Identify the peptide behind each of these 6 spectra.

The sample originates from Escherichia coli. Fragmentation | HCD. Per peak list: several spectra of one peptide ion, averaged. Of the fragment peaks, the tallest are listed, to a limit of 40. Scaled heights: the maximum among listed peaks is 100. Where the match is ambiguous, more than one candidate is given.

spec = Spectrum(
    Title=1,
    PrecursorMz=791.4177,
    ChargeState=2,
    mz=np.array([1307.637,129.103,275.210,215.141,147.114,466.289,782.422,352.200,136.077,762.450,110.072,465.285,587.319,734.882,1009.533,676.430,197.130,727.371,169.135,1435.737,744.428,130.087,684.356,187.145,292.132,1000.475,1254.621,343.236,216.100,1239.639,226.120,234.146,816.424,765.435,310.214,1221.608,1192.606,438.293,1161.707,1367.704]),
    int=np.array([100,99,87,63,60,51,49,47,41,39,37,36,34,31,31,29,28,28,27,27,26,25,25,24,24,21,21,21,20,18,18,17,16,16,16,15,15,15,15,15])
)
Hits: {"ITLNMGVGEAIADKK, carrying a sodium ion in place of a proton (+21.982 Da) at an undetermined site": 0.99}
Matched peaks: b13 1307.637, y1-H2O 129.103, y2 275.210, b2 215.141, y1 147.114, precursor-H2O(2+) 782.422, y14(2+) 734.882, y10 1009.533, b2-H2O 197.130, b14 1435.737, y1-NH3 130.087, y13(2+) 684.356, a2 187.145, y12 1254.621, b3-H2O 310.214, b12 1192.606, y13 1367.704

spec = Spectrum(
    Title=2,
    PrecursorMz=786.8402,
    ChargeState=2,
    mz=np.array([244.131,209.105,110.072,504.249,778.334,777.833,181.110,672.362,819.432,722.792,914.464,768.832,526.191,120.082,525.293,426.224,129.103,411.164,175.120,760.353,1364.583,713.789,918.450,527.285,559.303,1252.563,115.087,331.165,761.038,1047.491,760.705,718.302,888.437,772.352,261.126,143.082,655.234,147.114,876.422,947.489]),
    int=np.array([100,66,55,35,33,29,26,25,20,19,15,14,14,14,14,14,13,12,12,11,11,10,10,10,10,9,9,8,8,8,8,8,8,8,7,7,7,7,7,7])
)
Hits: {"HASDDEPFSALAFK plus a potassium ion in place of a proton (+37.956 Da), site not determined": 0.90}
Matched peaks: b2 209.105, imm H 110.072, precursor-NH3(2+) 778.334, precursor-H2O(2+) 777.833, a2 181.110, b5 526.191, imm F 120.082, b4 411.164, y12 1364.583, y8 918.450, y9 1047.491, b6 655.234

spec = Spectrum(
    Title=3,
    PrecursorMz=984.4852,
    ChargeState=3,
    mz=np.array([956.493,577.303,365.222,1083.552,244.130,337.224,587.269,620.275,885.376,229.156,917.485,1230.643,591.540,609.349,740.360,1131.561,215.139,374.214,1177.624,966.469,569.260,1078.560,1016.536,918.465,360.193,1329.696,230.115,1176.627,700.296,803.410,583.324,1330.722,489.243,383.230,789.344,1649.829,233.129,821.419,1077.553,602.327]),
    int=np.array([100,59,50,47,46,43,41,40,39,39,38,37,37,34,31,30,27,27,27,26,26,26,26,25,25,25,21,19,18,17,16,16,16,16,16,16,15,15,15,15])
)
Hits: {"VLDD[Methylthio]TMAVADILTSMVVDVSDLLDQAR": 0.90}
Matched peaks: y11 1230.643, y10 1131.561, y3 374.214, y9 1016.536, y12 1329.696, y4 489.243, y5 602.327

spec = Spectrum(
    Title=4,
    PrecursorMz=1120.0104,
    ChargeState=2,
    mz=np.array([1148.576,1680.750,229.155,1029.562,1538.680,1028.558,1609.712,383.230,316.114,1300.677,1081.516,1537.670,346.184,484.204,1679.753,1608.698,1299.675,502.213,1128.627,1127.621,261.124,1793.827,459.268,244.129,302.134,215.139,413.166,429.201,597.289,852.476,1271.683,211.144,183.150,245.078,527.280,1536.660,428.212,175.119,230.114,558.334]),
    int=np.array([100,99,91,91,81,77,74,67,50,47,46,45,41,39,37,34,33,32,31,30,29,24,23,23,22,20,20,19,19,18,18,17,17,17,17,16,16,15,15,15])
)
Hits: {"SVDEAIAAC[Phospho]GDVPEIMVIGGGR": 0.90}
Matched peaks: y10 iso1 1029.562, y10 1028.558, int(DEA) 316.114, y13 iso1 1300.677, y4 346.184, b5-H2O 484.204, y13 1299.675, b5 502.213, y11 iso1 1128.627, y11 1127.621, y5 459.268, b3 302.134, b4-H2O 413.166, int(DEAI) 429.201, b6-H2O 597.289, y15-NH3 1536.660, y1 175.119, y6 558.334

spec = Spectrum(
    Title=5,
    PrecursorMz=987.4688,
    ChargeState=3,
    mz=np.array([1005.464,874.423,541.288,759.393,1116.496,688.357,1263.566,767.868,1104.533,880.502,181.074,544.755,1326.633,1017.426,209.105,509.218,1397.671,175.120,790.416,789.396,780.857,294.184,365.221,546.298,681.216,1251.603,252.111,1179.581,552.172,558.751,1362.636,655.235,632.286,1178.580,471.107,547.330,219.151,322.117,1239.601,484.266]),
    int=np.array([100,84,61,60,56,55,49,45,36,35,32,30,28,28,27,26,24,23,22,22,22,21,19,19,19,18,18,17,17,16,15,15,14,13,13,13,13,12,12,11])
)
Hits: {"DDETLSKKYAALC[Carbamidomethyl]DVFVMDAFGTAHR": 0.90}
Matched peaks: y9 1005.464, y8 874.423, y5 541.288, y7 759.393, y6 688.357, y10 1104.533, y1 175.120, y11 1251.603, y4 484.266

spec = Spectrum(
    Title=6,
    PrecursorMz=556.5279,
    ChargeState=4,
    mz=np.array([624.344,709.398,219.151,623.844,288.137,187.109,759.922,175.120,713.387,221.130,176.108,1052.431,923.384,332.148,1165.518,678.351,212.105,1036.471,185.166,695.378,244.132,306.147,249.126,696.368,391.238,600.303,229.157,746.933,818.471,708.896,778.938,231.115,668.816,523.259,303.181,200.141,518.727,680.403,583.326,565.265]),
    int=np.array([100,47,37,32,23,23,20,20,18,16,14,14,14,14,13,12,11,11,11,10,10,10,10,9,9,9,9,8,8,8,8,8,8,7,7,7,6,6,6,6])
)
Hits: {"EKLDNLVFVINC[Glutathione]NLQR": 0.90}
Matched peaks: y1 175.120, b6 713.387, y6 1052.431, y7 1165.518, b6-H2O 695.378, b6-NH3 696.368, b5 600.303, y2 303.181